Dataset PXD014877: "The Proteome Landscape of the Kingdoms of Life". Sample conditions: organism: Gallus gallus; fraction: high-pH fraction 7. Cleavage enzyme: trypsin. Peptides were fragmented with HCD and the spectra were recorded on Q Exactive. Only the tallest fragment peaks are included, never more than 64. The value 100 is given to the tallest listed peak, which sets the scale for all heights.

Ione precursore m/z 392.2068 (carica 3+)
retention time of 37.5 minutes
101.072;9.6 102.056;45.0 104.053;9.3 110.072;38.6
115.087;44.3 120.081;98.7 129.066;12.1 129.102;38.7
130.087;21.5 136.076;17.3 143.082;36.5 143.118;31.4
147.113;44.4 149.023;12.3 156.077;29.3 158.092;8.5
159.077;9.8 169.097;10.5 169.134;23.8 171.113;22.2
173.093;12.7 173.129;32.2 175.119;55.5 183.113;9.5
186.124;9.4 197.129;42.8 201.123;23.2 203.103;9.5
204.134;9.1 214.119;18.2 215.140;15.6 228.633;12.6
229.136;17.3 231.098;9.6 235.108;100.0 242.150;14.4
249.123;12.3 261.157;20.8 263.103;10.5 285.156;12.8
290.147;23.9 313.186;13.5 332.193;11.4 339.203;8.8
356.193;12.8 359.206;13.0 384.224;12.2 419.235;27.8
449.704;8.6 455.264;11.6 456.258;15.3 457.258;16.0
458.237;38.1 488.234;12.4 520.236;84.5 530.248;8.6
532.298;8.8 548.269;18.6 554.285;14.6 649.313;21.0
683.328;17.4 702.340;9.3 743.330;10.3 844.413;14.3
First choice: AAAVAAATESAGGK
How sure: 0.99
Modifications: none
Matched intensity: 29%
Cleavages seen: 11 of 13
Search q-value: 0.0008
Source protein: Heterogeneous nuclear ribonucleoprotein M (HNRNPM, A0A8V1AIA0)
Position in protein: 4-17
Protein's organism: Gallus gallus
Termini: one end was not made by the enzyme
Stretches of unproven order: E9-S10
Peaks accounted for: 147.113 (y1), 204.134 (y2), 261.157 (y3), 332.193 (y4), 548.269 (y6), 649.313 (y7), 143.082 (b2), 214.119 (b3), 313.186 (b4), 384.224 (b5), 455.264 (b6), 129.102 (y1-H2O), 130.087 (y1-NH3), 702.340 (y8-H2O), 844.413 (y10-H2O), 115.087 (a2), 186.124 (a3), 242.150 (int AAV), 102.056 (E immonium)